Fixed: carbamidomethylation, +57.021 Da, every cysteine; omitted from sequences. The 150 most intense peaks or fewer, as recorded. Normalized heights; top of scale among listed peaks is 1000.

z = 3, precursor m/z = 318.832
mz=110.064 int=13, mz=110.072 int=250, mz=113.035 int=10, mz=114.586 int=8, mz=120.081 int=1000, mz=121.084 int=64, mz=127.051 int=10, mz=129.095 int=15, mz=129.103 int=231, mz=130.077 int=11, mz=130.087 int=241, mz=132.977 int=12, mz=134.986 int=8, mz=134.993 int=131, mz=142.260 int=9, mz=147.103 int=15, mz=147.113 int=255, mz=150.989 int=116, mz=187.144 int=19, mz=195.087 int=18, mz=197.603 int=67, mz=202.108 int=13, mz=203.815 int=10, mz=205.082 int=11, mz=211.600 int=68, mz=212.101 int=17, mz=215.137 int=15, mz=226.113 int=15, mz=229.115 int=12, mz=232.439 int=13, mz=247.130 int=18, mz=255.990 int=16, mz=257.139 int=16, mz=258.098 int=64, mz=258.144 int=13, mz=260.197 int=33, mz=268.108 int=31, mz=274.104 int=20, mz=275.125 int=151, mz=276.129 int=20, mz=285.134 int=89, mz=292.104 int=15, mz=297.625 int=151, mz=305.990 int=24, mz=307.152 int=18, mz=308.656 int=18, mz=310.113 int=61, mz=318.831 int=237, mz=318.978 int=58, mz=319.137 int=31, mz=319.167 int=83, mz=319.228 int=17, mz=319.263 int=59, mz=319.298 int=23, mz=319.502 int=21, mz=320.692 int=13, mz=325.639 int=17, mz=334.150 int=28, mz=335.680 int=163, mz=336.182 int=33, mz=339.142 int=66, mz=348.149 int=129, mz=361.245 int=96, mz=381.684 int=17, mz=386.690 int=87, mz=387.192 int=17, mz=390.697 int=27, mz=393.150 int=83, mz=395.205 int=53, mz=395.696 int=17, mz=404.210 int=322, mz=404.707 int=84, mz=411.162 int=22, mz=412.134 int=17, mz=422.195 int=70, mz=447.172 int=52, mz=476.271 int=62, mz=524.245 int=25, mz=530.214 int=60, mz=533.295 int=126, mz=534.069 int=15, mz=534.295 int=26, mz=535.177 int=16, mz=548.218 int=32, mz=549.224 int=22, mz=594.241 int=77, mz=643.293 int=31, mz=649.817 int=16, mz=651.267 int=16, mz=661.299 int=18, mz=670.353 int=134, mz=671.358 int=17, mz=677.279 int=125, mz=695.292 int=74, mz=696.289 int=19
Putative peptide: FHHGDTLK 99%
Chemical formula: C43H63N13O12
Calculated mass: 953.4719 Da
Explained intensity: 75%
Bonds covered: 7 of 7
Fragment annotation: F immonium (120.081), y7^2+ (404.210), y1 (147.113), H immonium (110.072), y1-17 (130.087), precursor^3+ (318.831), y1-18 (129.103), y6^2+ (335.680), internal HH (275.125), b5^2+ (297.625), y6 (670.353), b6^2+ (348.149), y5 (533.295), b6-18 (677.279), y3 (361.245), b2 (285.134), precursor^3+ iso1 (319.167), b5 (594.241), b6 (695.292), b3 (422.195), b3^2+ (211.600), b6-18^2+ (339.142), F immonium iso1 (121.084), y4 (476.271), internal HGD (310.113), y7-18^2+ (395.205), internal HHGD (447.172), y6^2+ iso1 (336.182), y2 (260.197), y5 iso1 (534.295), internal HGDT (411.162), internal HH iso1 (276.129), internal GDT (274.104), internal TL-28 (187.144), internal HG (195.087), internal HH-28 (247.130), y7-17^2+ (395.696), b3^2+ iso1 (212.101), y6 iso1 (671.358), a2 (257.139), internal TL (215.137)

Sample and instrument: Material from Homo sapiens was analysed. Proteins were proteolysed with trypsin. Precursors were fragmented using HCD.